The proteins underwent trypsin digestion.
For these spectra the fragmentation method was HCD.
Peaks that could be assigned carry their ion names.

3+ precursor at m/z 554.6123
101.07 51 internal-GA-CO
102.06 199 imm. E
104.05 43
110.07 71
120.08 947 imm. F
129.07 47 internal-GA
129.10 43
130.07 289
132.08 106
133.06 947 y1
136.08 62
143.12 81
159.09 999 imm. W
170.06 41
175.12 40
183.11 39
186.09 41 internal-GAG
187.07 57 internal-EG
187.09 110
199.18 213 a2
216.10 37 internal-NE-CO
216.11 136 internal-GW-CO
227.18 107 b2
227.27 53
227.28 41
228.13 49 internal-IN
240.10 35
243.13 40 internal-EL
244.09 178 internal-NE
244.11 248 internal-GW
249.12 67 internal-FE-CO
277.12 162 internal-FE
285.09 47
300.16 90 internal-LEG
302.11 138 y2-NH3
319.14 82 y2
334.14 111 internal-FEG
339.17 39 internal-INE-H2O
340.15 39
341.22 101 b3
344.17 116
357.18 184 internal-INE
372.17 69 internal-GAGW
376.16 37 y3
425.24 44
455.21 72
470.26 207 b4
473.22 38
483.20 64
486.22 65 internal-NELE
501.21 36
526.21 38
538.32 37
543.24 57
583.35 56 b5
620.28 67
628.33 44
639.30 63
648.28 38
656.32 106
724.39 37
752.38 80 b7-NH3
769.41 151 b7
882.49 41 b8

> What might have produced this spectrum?
IINELEGIFEGAGWN
Confidence: high

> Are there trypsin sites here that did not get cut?
None.

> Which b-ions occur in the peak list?
b2, b3, b4, b5, b7 and b8.